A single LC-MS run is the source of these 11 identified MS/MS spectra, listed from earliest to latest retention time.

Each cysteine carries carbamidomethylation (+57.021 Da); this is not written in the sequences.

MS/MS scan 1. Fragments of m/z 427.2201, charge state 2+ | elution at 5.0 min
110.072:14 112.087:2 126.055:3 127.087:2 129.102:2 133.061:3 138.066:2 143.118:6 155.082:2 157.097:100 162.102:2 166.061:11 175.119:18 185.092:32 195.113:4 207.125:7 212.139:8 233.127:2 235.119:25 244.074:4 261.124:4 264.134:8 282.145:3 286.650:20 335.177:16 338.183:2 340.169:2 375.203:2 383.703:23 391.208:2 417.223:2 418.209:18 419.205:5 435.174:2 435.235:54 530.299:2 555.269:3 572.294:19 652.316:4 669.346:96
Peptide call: SPPHPYR (prob. 0.99)
Calculated monoisotopic mass: 852.4242 Da
Error: +1.7 ppm
What each peak is: 110.072 imm(H); 112.087 imm(R-NH3); 157.097 a2; 175.119 y1; 185.092 b2; 195.113 int(PP); 207.125 int(PH-CO); 233.127 int(PY-CO); 235.119 int(PH); 261.124 int(PY); 264.134 b3-H2O; 282.145 b3; 286.650 y4^2; 335.177 y5^2; 338.183 y2; 383.703 y6^2; 391.208 a4; 417.223 y3-H2O; 419.205 b4; 435.235 y3; 555.269 y4-NH3; 572.294 y4; 652.316 y5-NH3; 669.346 y5

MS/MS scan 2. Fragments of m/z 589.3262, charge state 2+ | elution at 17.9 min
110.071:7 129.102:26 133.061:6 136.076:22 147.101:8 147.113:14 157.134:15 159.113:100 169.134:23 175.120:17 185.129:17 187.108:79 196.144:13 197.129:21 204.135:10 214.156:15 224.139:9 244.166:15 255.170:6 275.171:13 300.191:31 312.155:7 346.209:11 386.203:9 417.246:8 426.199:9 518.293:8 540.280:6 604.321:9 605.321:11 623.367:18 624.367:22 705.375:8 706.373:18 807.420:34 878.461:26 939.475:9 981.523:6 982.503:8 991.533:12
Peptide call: SVLATTSTAAAGK (prob. 0.99)
Calculated monoisotopic mass: 1176.6350 Da
Error: +2.4 ppm
What each peak is: 129.102 y1-H2O; 147.113 y1; 157.134 int(LA-CO); 159.113 a2; 185.129 int(LA); 187.108 b2; 204.135 y2; 275.171 y3; 300.191 b3; 346.209 y4; 417.246 y5; 518.293 y6; 605.321 y7; 706.373 y8; 807.420 y9; 878.461 y10

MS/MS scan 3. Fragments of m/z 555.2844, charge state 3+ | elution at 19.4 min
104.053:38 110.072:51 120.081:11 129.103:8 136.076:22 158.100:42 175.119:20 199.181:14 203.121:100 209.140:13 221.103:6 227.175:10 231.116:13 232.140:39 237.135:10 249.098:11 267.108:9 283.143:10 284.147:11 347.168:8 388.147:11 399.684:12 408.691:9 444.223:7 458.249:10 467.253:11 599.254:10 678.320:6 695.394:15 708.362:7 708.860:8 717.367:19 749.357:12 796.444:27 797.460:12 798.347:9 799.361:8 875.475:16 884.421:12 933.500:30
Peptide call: MVTGDNIHTAQHIAR (prob. 0.90)
Calculated monoisotopic mass: 1662.8260 Da
Error: +3.2 ppm
What each peak is: 104.053 imm(M); 110.072 imm(H); 175.119 y1; 203.121 a2; 231.116 b2; 388.147 int(TGDN); 458.249 y8-H2O^2; 467.253 y8^2; 695.394 y6; 708.362 y13-H2O^2; 708.860 y13-H2O^2 M+1; 717.367 y13^2; 796.444 y7; 933.500 y8

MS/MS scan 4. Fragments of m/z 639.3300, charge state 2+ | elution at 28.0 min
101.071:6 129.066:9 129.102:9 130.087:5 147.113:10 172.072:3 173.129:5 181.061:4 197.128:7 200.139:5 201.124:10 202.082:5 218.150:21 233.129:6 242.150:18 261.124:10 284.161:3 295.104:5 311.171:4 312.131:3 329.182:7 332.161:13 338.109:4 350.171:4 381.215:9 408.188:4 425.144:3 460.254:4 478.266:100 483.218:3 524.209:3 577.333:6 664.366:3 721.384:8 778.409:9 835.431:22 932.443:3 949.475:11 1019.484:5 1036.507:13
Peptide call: GALSNGGGSVPYAK (prob. 0.99)
Calculated monoisotopic mass: 1276.6412 Da
Error: +3.3 ppm
What each peak is: 101.071 a2; 129.066 b2; 129.102 y1-H2O; 130.087 y1-NH3; 147.113 y1; 172.072 int(NG); 197.128 int(VP); 200.139 y2-H2O; 201.124 y2-NH3; 202.082 int(SN); 218.150 y2; 233.129 int(PY-CO); 242.150 b3; 261.124 int(PY); 284.161 int(SVP); 311.171 b4-H2O; 329.182 b4; 332.161 int(PYA); 381.215 y3; 460.254 y4-H2O; 478.266 y4; 483.218 b6-NH3; 577.333 y5; 664.366 y6; 721.384 y7; 778.409 y8; 835.431 y9; 932.443 y10-NH3; 949.475 y10; 1019.484 y11-NH3; 1036.507 y11

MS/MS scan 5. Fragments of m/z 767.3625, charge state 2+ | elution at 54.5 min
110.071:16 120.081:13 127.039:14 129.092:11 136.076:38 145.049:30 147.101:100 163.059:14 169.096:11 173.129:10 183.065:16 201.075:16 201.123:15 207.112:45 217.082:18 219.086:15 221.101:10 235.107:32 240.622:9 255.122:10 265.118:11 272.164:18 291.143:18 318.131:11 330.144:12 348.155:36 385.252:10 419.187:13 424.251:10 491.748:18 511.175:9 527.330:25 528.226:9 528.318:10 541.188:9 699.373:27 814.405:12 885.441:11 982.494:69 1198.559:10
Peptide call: AYTDTPADGDAALPR (prob. 0.99)
Calculated monoisotopic mass: 1532.7107 Da
Error: -0.2 ppm
What each peak is: 136.076 imm(Y); 207.112 a2; 235.107 b2; 318.131 int(TDT); 385.252 y3; 491.748 y10^2; 527.330 y5; 699.373 y7; 814.405 y8; 885.441 y9; 982.494 y10; 1198.559 y12

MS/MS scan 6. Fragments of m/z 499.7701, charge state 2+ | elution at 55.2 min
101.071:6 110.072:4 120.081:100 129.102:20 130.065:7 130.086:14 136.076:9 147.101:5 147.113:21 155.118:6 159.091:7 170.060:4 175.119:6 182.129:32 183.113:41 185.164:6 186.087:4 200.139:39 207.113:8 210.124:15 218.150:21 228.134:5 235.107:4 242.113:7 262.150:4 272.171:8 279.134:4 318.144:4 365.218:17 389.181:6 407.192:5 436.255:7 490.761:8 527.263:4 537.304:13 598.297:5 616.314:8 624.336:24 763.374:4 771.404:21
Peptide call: QVFSTAFAK (prob. 0.99)
Calculated monoisotopic mass: 997.5233 Da
Error: +2.4 ppm
What each peak is: 101.071 a1; 120.081 imm(F); 129.102 y1-H2O; 130.086 y1-NH3; 147.113 y1; 200.139 a2; 207.113 int(FS-CO); 210.124 b2-H2O; 218.150 y2; 228.134 b2; 235.107 int(FS); 365.218 y3; 407.192 int(FSTA); 436.255 y4; 490.761 precursor-H2O^2; 537.304 y5; 616.314 b6-H2O; 624.336 y6; 763.374 b7-H2O; 771.404 y7

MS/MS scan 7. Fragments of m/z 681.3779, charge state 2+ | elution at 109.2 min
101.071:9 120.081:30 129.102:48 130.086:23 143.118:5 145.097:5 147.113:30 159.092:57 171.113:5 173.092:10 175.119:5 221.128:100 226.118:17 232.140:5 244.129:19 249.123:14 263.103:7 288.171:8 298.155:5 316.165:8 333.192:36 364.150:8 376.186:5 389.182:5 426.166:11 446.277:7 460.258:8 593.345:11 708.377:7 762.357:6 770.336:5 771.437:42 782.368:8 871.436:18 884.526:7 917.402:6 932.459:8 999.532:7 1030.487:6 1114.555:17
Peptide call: TAASFLPTIPSTR (prob. 0.99)
Calculated monoisotopic mass: 1360.7351 Da
Error: +4.5 ppm
What each peak is: 120.081 imm(F); 145.097 a2; 173.092 b2; 175.119 y1; 226.118 b3-H2O; 244.129 b3; 771.437 y7; 884.526 y8
Probable second peptide in the scan: TFDKYDFLWK (2+), giving 147.113 y1; 249.123 b2; 333.192 y2; 364.150 b3; 446.277 y3; 593.345 y4; 708.377 y5; 770.336 b6; 871.436 y6; 917.402 b7; 999.532 y7; 1030.487 b8; 1114.555 y8

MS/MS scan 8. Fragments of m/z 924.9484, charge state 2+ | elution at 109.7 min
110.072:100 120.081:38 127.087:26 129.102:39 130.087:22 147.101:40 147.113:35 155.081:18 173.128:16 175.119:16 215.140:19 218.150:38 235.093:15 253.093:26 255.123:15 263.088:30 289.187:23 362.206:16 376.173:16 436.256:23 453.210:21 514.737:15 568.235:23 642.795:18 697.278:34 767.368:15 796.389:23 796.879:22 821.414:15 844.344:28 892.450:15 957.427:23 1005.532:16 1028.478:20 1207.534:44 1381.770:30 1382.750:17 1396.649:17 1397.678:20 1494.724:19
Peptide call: (+42.01)-SSVHDEFLAANAEFAAK (prob. 0.99)
Calculated monoisotopic mass: 1847.8690 Da
Error: +7.2 ppm
What each peak is: 110.072 imm(H); 120.081 imm(F); 129.102 y1-H2O; 130.087 y1-NH3; 147.113 y1; 218.150 y2; 253.093 int(HD); 289.187 y3; 436.256 y4; 453.210 b4; 514.737 b9^2; 568.235 b5; 642.795 b12^2; 697.278 b6; 767.368 y14^2; 821.414 y8; 844.344 b7; 892.450 y9; 957.427 b8; 1005.532 y10; 1028.478 b9

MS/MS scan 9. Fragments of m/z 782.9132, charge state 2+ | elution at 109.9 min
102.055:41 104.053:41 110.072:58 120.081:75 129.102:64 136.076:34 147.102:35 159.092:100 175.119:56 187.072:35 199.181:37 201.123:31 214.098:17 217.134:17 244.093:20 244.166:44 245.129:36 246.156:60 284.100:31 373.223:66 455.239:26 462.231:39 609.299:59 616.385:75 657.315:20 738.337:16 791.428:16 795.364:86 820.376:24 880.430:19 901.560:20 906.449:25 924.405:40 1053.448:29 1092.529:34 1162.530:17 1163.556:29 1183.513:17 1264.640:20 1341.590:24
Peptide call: WNDTFTAIPFKPK (prob. 0.90)
Calculated monoisotopic mass: 1563.8086 Da
Error: +2.1 ppm
What each peak is: 120.081 imm(F); 129.102 y1-H2O; 159.092 imm(W); 244.166 y2; 284.100 b2-NH3; 373.223 int(PFK); 616.385 y5; 901.560 y8

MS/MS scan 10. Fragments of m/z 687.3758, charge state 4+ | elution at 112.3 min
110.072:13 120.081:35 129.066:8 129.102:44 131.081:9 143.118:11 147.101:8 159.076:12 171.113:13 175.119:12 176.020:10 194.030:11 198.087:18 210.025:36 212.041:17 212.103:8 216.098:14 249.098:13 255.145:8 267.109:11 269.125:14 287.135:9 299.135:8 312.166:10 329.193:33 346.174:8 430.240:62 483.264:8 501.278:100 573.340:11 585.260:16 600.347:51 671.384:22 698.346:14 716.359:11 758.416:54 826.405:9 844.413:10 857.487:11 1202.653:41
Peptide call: AGSASGTAIGAASTVTIKPTFVSAVATGPR (prob. 0.90)
Calculated monoisotopic mass: 2745.4661 Da
Error: +2.9 ppm
What each peak is: 120.081 imm(F); 129.066 b2; 131.081 int(SA-CO); 143.118 int(IG-CO); 159.076 int(SA); 171.113 int(IG); 175.119 y1; 198.087 b3-H2O; 216.098 b3; 255.145 y2-NH3; 269.125 b4-H2O; 287.135 b4; 312.166 y3-NH3; 329.193 y3; 346.174 int(PTF); 430.240 y4; 483.264 y5-H2O; 501.278 y5; 585.260 b8-H2O; 600.347 y6; 671.384 y7; 698.346 b9-H2O; 716.359 b9; 758.416 y8; 826.405 b11-H2O; 844.413 b11; 857.487 y9; 1202.653 y12

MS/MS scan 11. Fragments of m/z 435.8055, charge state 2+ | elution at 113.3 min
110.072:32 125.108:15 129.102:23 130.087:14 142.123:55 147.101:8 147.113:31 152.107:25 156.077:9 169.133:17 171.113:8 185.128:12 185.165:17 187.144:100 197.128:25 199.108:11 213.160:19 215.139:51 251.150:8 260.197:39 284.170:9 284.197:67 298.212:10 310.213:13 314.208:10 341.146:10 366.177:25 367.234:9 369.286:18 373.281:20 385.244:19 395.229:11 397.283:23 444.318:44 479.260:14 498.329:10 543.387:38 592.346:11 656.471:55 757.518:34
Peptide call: LTLVALLK (prob. 0.99)
Calculated monoisotopic mass: 869.5950 Da
Error: +1.7 ppm
What each peak is: 129.102 y1-H2O; 130.087 y1-NH3; 147.113 y1; 171.113 int(VA); 185.128 int(AL); 185.165 int(LV-CO); 187.144 a2; 197.128 b2-H2O; 213.160 int(LV); 215.139 b2; 260.197 y2; 284.197 int(LVA); 298.212 int(ALL); 310.213 b3-H2O; 314.208 int(TLV); 373.281 y3; 385.244 int(TLVA); 397.283 int(LVAL); 444.318 y4; 498.329 b5; 543.387 y5; 656.471 y6; 757.518 y7

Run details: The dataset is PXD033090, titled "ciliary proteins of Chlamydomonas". Sample: Chlamydomonas reinhardtii. Experimental condition: strain: 21gr (CC-1690, mt+); genotype: wild type; material: cilia. Digestion was done with trypsin. Mass spectrometer Q Exactive HF, fragmentation HCD.